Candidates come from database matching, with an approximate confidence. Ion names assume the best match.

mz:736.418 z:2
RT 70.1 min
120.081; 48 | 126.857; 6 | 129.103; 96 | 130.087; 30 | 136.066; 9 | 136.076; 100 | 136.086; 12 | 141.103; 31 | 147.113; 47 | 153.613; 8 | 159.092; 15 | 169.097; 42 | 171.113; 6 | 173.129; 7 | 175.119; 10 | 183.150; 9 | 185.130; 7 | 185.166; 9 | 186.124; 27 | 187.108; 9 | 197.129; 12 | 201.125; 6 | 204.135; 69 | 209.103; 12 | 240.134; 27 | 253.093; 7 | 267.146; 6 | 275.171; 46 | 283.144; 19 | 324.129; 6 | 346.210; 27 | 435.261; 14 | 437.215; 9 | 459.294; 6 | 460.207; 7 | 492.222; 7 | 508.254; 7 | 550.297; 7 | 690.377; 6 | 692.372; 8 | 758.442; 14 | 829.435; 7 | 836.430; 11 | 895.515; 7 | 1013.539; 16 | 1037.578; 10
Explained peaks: 129.103 (y1-H2O) | 204.135 (y2) | 147.113 (y1) | 275.171 (y3) | 130.087 (y1-NH3) | 346.210 (y4) | 240.134 (int. PAA) | 186.124 (y2-H2O) | 1013.539 (b10) | 758.442 (y8) | 435.261 (b4) | 197.129 (a2) | 1037.578 (y11) | 187.108 (y2-NH3) | 437.215 (int. HDAL) | 492.222 (int. PAAHD) | 324.129 (int. AHD) | 459.294 (y5)
Best hit: (-17.03)-QLLPAAHDALIAAGK (0.98)
Molecular formula: C67H110N18O19 | Explained intensity: 52% | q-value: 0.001 | Precursor neutral mass: 1470.821 Da | Order not shown by the fragments: Q1-P4, A5-H7, D8-L10

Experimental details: The study covers Aeromonas bestiarum and Aeromonas rivuli. Experimental condition: strain: DSM 13956; material: culture supernatant (secretome); medium: M9 minimal medium with amorphous chitin 0.5 g/L. Protease used: trypsin. The mass spectrometer used was Q Exactive HF, with HCD as the fragmentation method.